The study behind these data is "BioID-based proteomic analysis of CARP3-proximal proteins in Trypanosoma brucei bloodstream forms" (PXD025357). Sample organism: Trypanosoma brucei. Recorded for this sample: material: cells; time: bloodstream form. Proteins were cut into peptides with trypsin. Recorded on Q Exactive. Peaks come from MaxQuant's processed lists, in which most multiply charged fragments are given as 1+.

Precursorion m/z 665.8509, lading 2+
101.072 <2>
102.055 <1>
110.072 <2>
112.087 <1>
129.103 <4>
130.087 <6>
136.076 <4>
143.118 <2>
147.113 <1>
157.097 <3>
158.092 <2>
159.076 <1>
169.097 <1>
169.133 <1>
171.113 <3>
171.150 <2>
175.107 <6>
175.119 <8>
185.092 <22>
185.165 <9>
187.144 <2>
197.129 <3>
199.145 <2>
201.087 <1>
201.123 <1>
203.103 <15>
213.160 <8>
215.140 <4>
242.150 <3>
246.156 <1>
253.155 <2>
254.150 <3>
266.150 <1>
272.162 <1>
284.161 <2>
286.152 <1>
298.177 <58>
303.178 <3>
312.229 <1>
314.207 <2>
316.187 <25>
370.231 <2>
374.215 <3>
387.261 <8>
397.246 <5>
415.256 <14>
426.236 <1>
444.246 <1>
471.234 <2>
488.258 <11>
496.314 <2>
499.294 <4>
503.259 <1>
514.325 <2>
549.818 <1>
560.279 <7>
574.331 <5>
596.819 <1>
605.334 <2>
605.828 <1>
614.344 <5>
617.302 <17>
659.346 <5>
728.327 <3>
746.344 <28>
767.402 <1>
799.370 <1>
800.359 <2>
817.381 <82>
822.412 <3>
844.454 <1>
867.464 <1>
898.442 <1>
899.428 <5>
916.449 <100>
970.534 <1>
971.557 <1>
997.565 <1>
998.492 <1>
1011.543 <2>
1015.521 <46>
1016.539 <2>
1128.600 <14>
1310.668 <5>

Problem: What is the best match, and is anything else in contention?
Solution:
#1 TTLVVAEENAQR (confidence 99%)

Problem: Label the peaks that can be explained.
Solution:
ion	m/z
y1 +R	175.119
y2 +Q	303.178
y3 +A	374.215
y4 +N	488.258
y5 +E	617.302
y6 +E	746.344
y7 +A	817.381
y8 +V	916.449
y9 +V	1015.521
y10 +L	1128.600
b2 +TT	203.103
b3 +L	316.187
b4 +V	415.256
b5 +V	514.325
y1-NH3	158.092
y2-NH3	286.152
y4-NH3	471.234
y6-H2O	728.327
y7-H2O	799.370
y7-NH3	800.359
y8-H2O	898.442
y8-NH3	899.428
y9-NH3	998.492
b2-H2O	185.092
b3-H2O	298.177
b4-H2O	397.246
b5-H2O	496.314
a2	175.107
a4	387.261
internal-VA-CO	143.118
internal-VA	171.113
internal-VV-CO	171.150
internal-LV-CO	185.165
internal-TL-CO	187.144
internal-TL-H2O	197.129
internal-VV	199.145
internal-AE	201.087
internal-LV	213.160
internal-TL	215.140
internal-LVV	312.229
internal-TLV	314.207
Q immonium	101.072
E immonium	102.055
R-NH3 immonium	112.087

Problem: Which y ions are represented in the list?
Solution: y1, y2, y3, y4, y5, y6, y7, y8, y9 and y10.